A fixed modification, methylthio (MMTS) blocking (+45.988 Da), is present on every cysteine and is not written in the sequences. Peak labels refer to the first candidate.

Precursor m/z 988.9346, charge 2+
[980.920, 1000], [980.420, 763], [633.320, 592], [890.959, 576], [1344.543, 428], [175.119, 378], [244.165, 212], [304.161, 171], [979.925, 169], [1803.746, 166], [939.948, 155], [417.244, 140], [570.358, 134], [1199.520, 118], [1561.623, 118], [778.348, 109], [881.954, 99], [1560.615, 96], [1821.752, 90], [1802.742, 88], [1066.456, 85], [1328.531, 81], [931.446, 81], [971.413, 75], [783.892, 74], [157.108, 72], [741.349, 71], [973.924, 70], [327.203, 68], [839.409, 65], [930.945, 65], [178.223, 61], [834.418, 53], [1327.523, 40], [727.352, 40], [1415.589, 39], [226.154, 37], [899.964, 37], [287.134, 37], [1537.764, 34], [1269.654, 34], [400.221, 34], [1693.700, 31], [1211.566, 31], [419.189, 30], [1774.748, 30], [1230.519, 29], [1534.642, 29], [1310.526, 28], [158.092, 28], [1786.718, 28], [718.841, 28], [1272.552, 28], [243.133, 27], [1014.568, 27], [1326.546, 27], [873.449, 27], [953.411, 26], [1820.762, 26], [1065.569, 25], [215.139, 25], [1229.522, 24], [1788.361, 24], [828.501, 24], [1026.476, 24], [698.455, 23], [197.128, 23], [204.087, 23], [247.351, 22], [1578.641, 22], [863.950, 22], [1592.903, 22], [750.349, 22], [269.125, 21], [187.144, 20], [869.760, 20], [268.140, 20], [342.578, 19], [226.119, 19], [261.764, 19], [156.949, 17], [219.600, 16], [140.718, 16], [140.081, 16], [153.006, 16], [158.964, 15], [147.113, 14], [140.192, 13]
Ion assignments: y1-H2O at 157.11, y1-NH3 at 158.09, y1 at 175.12, int EL-CO at 215.14, int EL at 243.13, b2-NH3 at 268.14, y2-NH3 at 287.13, y2 at 304.16, y3-NH3 at 400.22, y3 at 417.24, y5 at 633.32, a6 at 750.35, b6 at 778.35, parent-H2O++ at 979.93, parent-NH3++ at 980.42, parent-NH3++ M+1 at 980.92, b9 at 1066.46, y10 at 1199.52, b10 at 1229.52, b10 M+1 at 1230.52, b11-H2O at 1326.55, b11-NH3 at 1327.52, b11 at 1344.54, y12 at 1415.59, b13 at 1560.62, y13-NH3 at 1561.62, y13 at 1578.64, a15 at 1774.75, b15 at 1802.74, y15-NH3 at 1803.75, y15 at 1820.76
Top hit: RQNYSESSNYDSELER (99%)
PTMs: none
Monoisotopic mass: 1975.8508 Da
Precursor error: +2.0 ppm
Intensity explained: 62%
Bond coverage: 10 of 15
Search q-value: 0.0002
From protein: Transcriptional regulator ATRX (Atrx, Q61687)
Location: 790-805
Neutral mass: 1975.855 Da
Residues whose order the peaks leave open: Q2-N3, S5-E6, S7-N9, S12-E13

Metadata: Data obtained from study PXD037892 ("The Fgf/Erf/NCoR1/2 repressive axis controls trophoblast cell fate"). Sample source (organism): Mus musculus. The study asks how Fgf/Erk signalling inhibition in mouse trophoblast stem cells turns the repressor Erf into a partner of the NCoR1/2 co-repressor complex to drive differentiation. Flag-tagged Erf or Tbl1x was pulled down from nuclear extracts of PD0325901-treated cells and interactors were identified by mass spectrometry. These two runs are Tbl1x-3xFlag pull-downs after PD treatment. The digest was prepared with trypsin. The spectra were recorded with HCD fragmentation.